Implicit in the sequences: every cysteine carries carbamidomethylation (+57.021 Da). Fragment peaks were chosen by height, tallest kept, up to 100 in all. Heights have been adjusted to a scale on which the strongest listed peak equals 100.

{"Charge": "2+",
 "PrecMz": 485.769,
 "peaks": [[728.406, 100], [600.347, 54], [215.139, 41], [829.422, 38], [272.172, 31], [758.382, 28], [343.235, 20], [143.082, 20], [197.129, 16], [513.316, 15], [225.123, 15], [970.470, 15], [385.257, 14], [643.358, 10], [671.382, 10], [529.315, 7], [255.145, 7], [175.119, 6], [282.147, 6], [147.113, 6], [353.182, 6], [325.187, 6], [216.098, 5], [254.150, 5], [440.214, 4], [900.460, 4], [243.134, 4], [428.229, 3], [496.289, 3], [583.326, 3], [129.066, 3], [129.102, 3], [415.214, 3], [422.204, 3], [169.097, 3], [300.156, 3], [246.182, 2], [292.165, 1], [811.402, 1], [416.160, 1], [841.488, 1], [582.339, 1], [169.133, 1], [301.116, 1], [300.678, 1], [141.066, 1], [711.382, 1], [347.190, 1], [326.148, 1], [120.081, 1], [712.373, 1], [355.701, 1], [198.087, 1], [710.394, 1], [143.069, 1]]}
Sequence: ELGASQIPR
P(correct): 99%
Elemental formula: C41H71N13O14
Theoretical neutral mass: 969.5243 Da
Backbone bonds with an ion: 8 of 8
Protein's organism: Trichoplusia ni
Neutral mass: 969.523 Da
Fragment assignments: internal GA 129.066, y1 175.119, internal SQ-H2O 198.087, a2 215.139, internal SQ 216.098, b2-H2O 225.123, b2 243.134, y2-NH3 255.145, y2 272.172, b3-H2O 282.147, y5-NH3++ 292.165, b3 300.156, y5++ 300.678, b4-H2O 353.182, y7-H2O++ 355.701, y3 385.257, b5-H2O 440.214, y4-NH3 496.289, y4 513.316, y5-H2O 582.339, y5-NH3 583.326, y5 600.347, y6 671.382, y7-H2O 710.394, y7-NH3 711.382, y7 728.406, y8 841.488

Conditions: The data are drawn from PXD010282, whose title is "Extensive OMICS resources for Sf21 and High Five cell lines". Organisms in this study: Spodoptera frugiperda and Trichoplusia ni. Sample details: strain: High Five; material: cells; extract: tryptic peptides, high pH reversed-phase prefractionated; method: MaxQuant Andromeda peak list, HCD FTMS. Protease: trypsin. Multiply charged fragments may be listed at their singly charged m/z, since the data were charge-deconvoluted.